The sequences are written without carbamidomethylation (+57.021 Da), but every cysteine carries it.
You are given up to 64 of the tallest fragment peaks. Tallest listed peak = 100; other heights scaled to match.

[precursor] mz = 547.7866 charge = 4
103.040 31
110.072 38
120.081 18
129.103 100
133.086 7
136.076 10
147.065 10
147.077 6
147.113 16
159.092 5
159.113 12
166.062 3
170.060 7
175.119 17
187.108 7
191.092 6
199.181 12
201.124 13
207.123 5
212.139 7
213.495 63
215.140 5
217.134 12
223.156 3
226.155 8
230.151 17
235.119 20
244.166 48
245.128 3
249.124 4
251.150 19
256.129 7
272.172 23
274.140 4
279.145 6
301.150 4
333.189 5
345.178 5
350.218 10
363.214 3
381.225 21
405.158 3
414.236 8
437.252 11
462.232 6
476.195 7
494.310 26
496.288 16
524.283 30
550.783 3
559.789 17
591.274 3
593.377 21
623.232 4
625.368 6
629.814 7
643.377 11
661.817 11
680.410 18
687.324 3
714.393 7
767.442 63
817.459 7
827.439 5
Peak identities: {"110.072": "Imm-H", "120.081": "Imm-F", "129.103": "y1-H2O", "147.113": "y1", "212.139": "b2-H2O", "226.155": "y2-H2O", "230.151": "b2", "244.166": "y2", "256.129": "int(VSS-H2O)", "274.140": "int(VSS)", "301.150": "int(KDG)", "345.178": "b3", "350.218": "int(VIH)", "363.214": "y3-H2O", "381.225": "y3", "405.158": "int(PFC)", "414.236": "int(DGKL)", "437.252": "int(SVIH)", "476.195": "int(PFCA)", "494.310": "y4", "550.783": "b10-H2O++", "559.789": "b10++", "593.377": "y5", "623.232": "int(PFCAM(ox))", "625.368": "b6-H2O", "643.377": "b6", "661.817": "b12++", "680.410": "y6", "767.442": "y7"}
ID: TKDGKLPFCAM(ox)GVSSVIHPK (confidence 99%)
Chemical formula: C96H158N26O28S2
Precursor mass error: -0.3 ppm
Backbone bonds with an ion: 12 of 19
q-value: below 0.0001
Observed mass: 2187.117 Da
Residues the ladder does not order: T1-K2, G4-L6, P7-A10, M11-G12

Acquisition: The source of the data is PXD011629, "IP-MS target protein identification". Recorded for this sample: material: SDS-PAGE gel band of immunoprecipitate; treatment: immunoprecipitation with monoclonal antibody; extract: antibody pull-down, in-gel digest. Proteolytic enzyme: trypsin. How were the ions fragmented? By HCD.